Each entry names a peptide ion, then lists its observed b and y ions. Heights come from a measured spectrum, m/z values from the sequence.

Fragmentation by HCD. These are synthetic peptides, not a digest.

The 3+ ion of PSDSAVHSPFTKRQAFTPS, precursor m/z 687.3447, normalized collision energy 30
106.05 1 y1+
185.09 11 b2+
203.10 100 y2+
300.12 8 b3+
304.15 10 y3+
347.66 7 b7++
387.15 3 b4+
391.18 8 b8++
458.19 9 b5+
518.28 2 y9++
557.26 9 b6+
640.34 6 y11++
683.86 5 y12++
694.32 9 b7+
705.86 1 b13++
752.39 6 y13++
781.35 7 b8+
801.92 5 y14++
805.41 3 b15++
806.42 3 y7+
837.44 8 y15++
878.94 11 b16++
880.96 13 y16++
929.47 45 b17++
934.51 1 y8+
938.47 12 y17++
977.99 1 b18++
981.99 21 y18++
1035.56 2 y9+
1279.68 6 y11+
1366.71 3 y12+

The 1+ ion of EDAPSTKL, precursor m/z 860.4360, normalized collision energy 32
245.08 9 b2+
260.20 30 y2+
316.11 20 b3+
361.24 24 y3+
413.17 4 b4+
448.28 9 y4+
500.20 6 b5+
545.33 100 y5+
601.25 6 b6+
616.37 64 y6+
729.34 6 b7+
731.39 4 y7+

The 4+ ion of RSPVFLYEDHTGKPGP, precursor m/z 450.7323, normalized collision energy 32
116.07 22 y1+
173.09 17 y2+
244.14 61 b2+
270.14 52 y3+
341.19 5 b3+
347.19 14 y7++
404.70 15 y8++
405.20 10 y11+++
440.26 100 b4+
455.26 11 y5+
469.22 17 y9++
550.75 72 y10++
556.31 18 y6+
587.33 53 b5+
607.30 30 y11++
680.83 11 y12++
693.37 7 y7+
700.41 4 b6+
808.39 6 y8+
937.44 7 y9+
1100.50 5 y10+